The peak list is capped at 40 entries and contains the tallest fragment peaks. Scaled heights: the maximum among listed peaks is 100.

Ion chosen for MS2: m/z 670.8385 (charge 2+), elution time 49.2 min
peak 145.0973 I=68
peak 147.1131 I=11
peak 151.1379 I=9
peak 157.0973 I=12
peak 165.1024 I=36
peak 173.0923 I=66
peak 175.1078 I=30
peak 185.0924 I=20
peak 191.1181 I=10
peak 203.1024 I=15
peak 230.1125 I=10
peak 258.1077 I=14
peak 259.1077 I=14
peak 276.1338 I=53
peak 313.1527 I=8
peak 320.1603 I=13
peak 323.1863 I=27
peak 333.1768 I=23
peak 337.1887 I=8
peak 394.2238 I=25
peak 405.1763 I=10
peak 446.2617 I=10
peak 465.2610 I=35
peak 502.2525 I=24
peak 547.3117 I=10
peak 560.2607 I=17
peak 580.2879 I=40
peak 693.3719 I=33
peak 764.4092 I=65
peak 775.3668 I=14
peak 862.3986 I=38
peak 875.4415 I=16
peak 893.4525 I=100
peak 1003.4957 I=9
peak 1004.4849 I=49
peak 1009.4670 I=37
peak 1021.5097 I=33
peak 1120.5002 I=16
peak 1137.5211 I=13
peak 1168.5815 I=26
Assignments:
* 145.0973 = a2
* 151.1379 = y1
* 173.0923 = b2
* 230.1125 = int. QE-CO
* 258.1077 = int. QE
* 276.1338 = int. FQ
* 320.1603 = b3
* 323.1863 = y3
* 394.2238 = y4
* 405.1763 = int. FQE
* 465.2610 = y5
* 502.2525 = y10-H2O++
* 580.2879 = y6
* 693.3719 = y7
* 764.4092 = y8
* 875.4415 = y9-H2O
* 893.4525 = y9
* 1003.4957 = y10-H2O
* 1004.4849 = y10-NH3
* 1021.5097 = y10
* 1168.5815 = y11
Best candidate: TAFQEALDAAGDK(+4.03) (99%)
Modified residues: a SILAC label on K13
Error: +5.0 ppm
Intensity explained: 68%
Bond coverage: 10 of 12
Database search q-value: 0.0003
Observed mass: 1339.662 Da

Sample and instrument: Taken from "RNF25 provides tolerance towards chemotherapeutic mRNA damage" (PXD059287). The sample under study is from Homo sapiens. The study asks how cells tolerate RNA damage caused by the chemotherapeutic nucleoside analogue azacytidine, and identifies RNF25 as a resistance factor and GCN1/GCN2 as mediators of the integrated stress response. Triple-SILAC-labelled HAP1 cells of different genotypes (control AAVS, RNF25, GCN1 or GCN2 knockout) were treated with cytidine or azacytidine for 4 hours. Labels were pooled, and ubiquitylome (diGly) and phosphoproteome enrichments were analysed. Experimental condition: strain: HAP1; material: cells; dose: 5 µM; time: 4 hours; extract: diGly (ubiquitin remnant) peptide enrichment. Protease used: trypsin. Acquired on Q Exactive Plus with HCD.